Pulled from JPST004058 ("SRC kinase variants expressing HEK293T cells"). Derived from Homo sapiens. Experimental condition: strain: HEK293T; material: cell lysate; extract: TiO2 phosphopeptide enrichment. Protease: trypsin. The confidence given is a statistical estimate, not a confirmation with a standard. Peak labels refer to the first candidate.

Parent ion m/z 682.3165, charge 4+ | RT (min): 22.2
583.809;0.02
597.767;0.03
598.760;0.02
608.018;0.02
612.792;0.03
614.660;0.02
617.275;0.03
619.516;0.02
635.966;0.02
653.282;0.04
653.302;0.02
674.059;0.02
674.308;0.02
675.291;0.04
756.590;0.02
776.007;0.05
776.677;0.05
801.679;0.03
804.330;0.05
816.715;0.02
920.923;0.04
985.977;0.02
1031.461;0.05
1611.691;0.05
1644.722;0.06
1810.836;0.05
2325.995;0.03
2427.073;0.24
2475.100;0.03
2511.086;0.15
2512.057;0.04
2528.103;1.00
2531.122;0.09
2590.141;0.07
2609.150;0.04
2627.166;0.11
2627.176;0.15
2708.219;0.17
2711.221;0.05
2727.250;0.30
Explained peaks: 675.291 (y4); 804.330 (y5 +E); 1031.461 (y7 +NI); 597.767 (y8^2 +Y); 1644.722 (y12); 920.923 (y14^2 +PV); 2325.995 (y17 +NY[Phospho]K); 776.007 (y17^3); 2427.073 (y18 +T); 2528.103 (y19 +T); 2627.166 (y20 +V); 653.282 (y9-NH3^2); 2511.086 (y19-NH3); 2609.150 (y20-H2O)
Candidate: VVTTNY[Phospho]KPVANHQYNIEY[Phospho]ERK
Confidence: high
Other candidates: VVT[Phospho]TNYKPVANHQYNIEY[Phospho]ERK, very low; VVTT[Phospho]NYKPVANHQYNIEY[Phospho]ERK, very low
Positional isomers that this scan does not fully resolve.
Monoisotopic mass: 2725.2302 Da
Intensity explained: 58%
Bonds covered: 10 of 20
Taxon: Homo sapiens
Observed mass: 2725.237 Da
Order not fixed by the main ion series: N5-K7, P8-V9, A10-Q13, N15-I16, Y18-K21